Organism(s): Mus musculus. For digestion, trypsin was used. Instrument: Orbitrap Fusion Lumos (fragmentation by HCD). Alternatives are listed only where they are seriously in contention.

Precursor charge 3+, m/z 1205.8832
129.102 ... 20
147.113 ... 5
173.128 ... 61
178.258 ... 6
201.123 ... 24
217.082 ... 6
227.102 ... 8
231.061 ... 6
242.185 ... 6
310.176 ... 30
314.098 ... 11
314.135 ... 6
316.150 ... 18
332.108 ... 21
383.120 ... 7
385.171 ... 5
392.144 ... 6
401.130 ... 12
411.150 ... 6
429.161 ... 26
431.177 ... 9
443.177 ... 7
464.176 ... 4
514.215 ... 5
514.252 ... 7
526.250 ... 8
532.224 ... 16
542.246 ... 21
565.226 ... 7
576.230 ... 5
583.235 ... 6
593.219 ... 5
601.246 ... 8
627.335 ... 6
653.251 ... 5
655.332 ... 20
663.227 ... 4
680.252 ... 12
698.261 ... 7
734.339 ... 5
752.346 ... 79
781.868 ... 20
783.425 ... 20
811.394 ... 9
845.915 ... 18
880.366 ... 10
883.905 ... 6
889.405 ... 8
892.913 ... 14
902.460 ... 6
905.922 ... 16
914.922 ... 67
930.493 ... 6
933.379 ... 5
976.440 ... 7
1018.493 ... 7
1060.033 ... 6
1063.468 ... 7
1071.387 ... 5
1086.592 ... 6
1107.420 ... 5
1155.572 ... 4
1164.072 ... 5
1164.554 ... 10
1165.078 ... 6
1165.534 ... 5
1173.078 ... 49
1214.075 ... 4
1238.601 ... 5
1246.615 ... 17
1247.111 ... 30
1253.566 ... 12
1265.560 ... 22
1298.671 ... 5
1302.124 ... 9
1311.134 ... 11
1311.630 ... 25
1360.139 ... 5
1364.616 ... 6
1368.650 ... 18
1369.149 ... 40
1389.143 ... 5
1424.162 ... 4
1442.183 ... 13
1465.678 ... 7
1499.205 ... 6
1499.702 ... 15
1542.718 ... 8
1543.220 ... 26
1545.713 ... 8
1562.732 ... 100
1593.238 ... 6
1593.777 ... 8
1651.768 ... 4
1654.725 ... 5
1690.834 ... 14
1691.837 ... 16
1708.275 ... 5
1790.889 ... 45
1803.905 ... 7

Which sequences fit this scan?
* SIDDTSNFDEFPESDILKPTVTTSSHPETDYK [99%]

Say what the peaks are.
y1 147.113, y2 310.176, y4 526.250, y6 752.346, y7 889.405, y8 976.440, y9 1063.468, y11 1265.560, y13 1465.678, y14 1562.732, y14^2 781.868, y15 1690.834, y15^2 845.915, y16 1803.905, y16^2 902.460, y19^2 1060.033, y21^2 1173.078, y22^2 1246.615, y23^2 1311.134, y24^2 1368.650, y25^2 1442.183, y26^2 1499.205, y27^2 1542.718, y28^2 1593.238, y30^2 1708.275, b2 201.123, b3 316.150, b4 431.177, b5 532.224, b8 880.366, b28^2 1545.713, y1-H2O 129.102, y6-H2O 734.339, y21-H2O^2 1164.072, y23-H2O^2 1302.124, y24-NH3^2 1360.139, b5-H2O 514.215, b6-H2O 601.246, b10-NH3 1107.420, a2 173.128, internal DT 217.082, internal PE 227.102, internal DD 231.061, internal LK 242.185, internal DDT-H2O 314.098, internal PES 314.135, internal DDT 332.108, internal FDE 392.144, internal PESD 429.161, internal PETD 443.177, internal SNFD 464.176, internal PESDI 542.246, internal PESDIL 655.332, y22^2 13C 1247.111, y23^2 13C 1311.630, y24^2 13C 1369.149, y26^2 13C 1499.702, y27^2 13C 1543.220, y15 13C 1691.837